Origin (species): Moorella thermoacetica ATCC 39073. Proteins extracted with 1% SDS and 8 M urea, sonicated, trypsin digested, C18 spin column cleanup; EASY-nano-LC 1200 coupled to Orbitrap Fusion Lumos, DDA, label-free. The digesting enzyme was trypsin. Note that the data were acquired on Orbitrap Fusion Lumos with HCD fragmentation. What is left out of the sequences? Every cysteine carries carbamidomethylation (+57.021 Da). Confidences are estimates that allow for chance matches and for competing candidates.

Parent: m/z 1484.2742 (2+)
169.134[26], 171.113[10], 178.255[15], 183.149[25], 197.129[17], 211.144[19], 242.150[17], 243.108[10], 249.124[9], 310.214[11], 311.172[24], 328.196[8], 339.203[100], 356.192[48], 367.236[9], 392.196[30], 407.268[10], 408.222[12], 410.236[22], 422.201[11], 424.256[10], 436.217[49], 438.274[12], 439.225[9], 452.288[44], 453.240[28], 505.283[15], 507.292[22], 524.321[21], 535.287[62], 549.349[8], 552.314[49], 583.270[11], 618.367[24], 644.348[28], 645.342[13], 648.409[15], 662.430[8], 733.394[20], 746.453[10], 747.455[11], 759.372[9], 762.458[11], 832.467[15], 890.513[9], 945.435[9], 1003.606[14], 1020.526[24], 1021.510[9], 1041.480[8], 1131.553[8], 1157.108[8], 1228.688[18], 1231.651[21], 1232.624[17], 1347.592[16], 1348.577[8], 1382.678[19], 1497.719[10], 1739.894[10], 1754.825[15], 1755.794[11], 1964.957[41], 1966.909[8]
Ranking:
  LGANPVPIQLPIGAEDSFQGMVDLINMK	0.99
PTMs: none | Formula: C132H215N33O40S2 | Calculated mass: 2966.5246 Da | Mass error: +3.1 ppm | Share of listed intensity explained: 72% | Cleavages seen: 17 of 27 | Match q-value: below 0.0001 | Taxon: Moorella thermoacetica | Observed mass: 2966.534 Da | Stretches of unproven order: L1-G2, P7-I8, P11-I12, G13-E15, S17-Q19, G20-M21, N26-K28
Assignments: 392.20: y3, 505.28: y4, 618.37: y5, 733.39: y6, 832.47: y7, 1020.53: y9, 1382.68: y12, 1497.72: y13, 1754.83: y16, 1964.96: y18, 171.11: b2, 242.15: b3, 356.19: b4, 453.24: b5, 552.31: b6, 762.46: b8, 890.51: b9, 1003.61: b10, 1131.55: y10-NH3, 436.22: b5-NH3, 535.29: b6-NH3, 328.20: a4, 524.32: a6, 169.13: int PV-CO, 183.15: int PI-CO, 197.13: int PV, 211.14: int PI, 243.11: int GAN, 310.21: int VPI, 311.17: int NPV, 339.20: int PIQ, 407.27: int PVPI, 438.27: int VPIQ, 452.29: int PIQL, 583.27: int PIGAED, 648.41: int PVPIQL, 662.43: int PIQLPI